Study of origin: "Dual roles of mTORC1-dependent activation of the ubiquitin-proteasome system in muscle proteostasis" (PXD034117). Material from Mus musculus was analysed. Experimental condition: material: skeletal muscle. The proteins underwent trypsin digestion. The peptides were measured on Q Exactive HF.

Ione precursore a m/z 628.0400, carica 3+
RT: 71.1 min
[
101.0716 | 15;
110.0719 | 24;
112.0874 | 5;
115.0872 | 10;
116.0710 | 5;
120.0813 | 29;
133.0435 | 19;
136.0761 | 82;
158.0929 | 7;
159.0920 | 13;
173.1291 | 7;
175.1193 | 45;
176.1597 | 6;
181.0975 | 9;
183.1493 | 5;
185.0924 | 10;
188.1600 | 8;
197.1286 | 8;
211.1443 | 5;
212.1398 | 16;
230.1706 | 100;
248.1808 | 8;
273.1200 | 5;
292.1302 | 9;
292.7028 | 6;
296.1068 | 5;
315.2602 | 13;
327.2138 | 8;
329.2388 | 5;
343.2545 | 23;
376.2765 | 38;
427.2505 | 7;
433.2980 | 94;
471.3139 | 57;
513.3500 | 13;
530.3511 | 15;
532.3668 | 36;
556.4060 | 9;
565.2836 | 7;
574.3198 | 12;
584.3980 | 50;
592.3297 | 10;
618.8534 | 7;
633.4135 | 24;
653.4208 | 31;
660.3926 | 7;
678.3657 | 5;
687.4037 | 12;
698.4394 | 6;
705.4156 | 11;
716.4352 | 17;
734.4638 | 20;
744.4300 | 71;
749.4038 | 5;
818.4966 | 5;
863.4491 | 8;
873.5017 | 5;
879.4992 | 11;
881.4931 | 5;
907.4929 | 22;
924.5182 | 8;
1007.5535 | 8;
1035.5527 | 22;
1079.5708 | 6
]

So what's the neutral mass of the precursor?
1881.098 Da. Working: subtract the proton mass 1.00728 from the m/z, then multiply by 3.

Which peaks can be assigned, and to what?
m/z 376.2765: y1+ +K(+229.16)
m/z 433.2980: y2+ +G
m/z 532.3668: y3+ +V
m/z 633.4135: y4+ +T
m/z 734.4638: y5+ +T
m/z 343.2545: b1+ +(+229.16)-L
m/z 471.3139: b2+ +Q
m/z 584.3980: b3+ +L
m/z 744.4300: b4+ +C(+57.02)
m/z 907.4929: b5+ +Y
m/z 1035.5527: b6+ +Q
m/z 315.2602: a1+
m/z 556.4060: a3+
m/z 716.4352: a4+
m/z 879.4992: a5+
m/z 1007.5535: a6+
m/z 292.1302: int. YQ
m/z 101.0716: Imm-Q
m/z 133.0435: Imm-C(cam)
m/z 136.0761: Imm-Y
m/z 230.1706: cleaved tag

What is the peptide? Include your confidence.
(+229.16)-LQLC(+57.02)YQLTTVGK(+229.16) (90%)

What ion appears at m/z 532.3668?
The peak at m/z 532.3668 comes from y3+, that is, the last 3 residues (VGK), charge 1+.

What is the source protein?
Coatomer subunit alpha (Copa, Q8CIE6), residues 1010 to 1021.

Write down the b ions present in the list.
b1, b2, b3, b4, b5 and b6.